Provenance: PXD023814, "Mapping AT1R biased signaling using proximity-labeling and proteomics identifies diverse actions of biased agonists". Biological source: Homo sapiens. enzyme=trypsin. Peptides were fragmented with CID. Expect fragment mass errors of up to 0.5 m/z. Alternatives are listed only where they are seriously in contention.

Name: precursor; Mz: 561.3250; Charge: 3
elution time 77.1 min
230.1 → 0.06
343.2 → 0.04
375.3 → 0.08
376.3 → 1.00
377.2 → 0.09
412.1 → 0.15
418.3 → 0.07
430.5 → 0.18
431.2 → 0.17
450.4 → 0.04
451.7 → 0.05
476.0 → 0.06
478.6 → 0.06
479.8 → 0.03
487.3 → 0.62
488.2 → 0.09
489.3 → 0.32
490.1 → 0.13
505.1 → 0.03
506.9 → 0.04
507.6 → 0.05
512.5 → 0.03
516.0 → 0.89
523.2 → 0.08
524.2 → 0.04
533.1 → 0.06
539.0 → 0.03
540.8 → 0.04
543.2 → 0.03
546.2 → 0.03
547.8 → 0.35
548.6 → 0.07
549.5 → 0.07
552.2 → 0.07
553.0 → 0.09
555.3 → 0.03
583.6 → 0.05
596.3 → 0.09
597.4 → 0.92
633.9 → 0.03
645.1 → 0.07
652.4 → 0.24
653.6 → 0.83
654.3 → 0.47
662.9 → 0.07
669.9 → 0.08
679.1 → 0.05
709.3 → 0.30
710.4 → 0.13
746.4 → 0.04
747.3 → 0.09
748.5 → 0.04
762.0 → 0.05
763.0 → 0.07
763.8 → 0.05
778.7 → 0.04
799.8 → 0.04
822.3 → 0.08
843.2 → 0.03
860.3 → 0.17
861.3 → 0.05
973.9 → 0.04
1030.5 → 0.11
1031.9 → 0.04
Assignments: 376.3 = y1 | 377.2 = y1+i | 412.1 = y5^2 | 430.5 = b5^2 | 487.3 = b6^2 | 489.3 = y2 | 516.0 = b7^2 | 597.4 = y8^2 or b8^2 | 652.4 = y3 | 653.6 = b9^2 | 709.3 = y4 | 710.4 = y4+i | 747.3 = b4 | 748.5 = b4+i | 860.3 = b5 | 861.3 = b5+i | 1030.5 = b7
Candidate: (+229.16)-C(+57.02)VEEILGYLK(+229.16)
Match probability: 0.99
Modifications: a TMT 6/10/11-plex tag on the N-terminus, carbamidomethylation on C1 and a TMT 6/10/11-plex tag on K10
Formula: C71[13C]8H130N14[15N]2O21S
Monoisotopic mass: 1680.9526 Da
Explained intensity: 64%
Bonds covered: 6 of 9
Source protein: Huntingtin (HTT, P42858)
Position in protein: 1289-1298
Measured neutral mass: 1680.953 Da
Order not shown by the fragments: C1-E4